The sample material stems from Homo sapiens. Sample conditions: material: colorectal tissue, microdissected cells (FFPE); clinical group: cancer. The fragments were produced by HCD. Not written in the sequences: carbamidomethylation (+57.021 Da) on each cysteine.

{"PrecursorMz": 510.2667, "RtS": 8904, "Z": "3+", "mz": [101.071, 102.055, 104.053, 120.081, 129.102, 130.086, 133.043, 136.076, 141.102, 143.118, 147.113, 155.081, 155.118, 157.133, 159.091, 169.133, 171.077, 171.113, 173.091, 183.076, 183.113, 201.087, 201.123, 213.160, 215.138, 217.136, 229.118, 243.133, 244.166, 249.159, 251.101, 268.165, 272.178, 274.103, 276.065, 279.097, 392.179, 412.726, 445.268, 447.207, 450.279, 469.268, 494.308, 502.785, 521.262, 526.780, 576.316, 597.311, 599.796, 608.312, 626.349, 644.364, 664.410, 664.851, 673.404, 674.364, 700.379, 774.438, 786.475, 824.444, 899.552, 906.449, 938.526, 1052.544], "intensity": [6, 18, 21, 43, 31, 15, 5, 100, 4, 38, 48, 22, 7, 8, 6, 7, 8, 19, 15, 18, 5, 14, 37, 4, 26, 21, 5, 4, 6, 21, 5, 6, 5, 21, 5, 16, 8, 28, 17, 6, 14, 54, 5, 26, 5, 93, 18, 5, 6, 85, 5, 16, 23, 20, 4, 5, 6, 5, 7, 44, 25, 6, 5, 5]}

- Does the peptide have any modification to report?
  None.

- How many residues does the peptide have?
  Residues: 12.

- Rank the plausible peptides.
  EALYDICFRTLK
Estimated confidence: 99%

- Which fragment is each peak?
  y(1)+ 147.113
y(5)+ 664.410
y(6)+ 824.444
y(6)++ 412.726
y(7)++ 469.268
y(8)+ 1052.544
y(8)++ 526.780
y(9)++ 608.312
y(10)++ 664.851
y(11)++ 700.379
b(2)+ 201.087
y(1)-H2O+ 129.102
y(1)-NH3+ 130.086
y(9)-NH3++ 599.796
b(2)-H2O+ 183.076
a(1)+ 102.055
a(2)+ 173.091
internal-DI-CO 201.123
internal-TL 215.138
internal-DI 229.118
internal-YD-CO 251.101
internal-YD 279.097
internal-LYD 392.179
imm(F) 120.081
imm(C(cam)) 133.043
imm(Y) 136.076

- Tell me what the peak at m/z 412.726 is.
  The ion y(6)++ gives the peak at m/z 412.726; it corresponds to the last 6 residues (CFRTLK), charge 2+.

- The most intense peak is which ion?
  m/z 136.076: imm(Y), the immonium ion of tyrosine.

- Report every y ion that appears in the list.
  y1, y5, y6, y7, y8, y9, y10 and y11.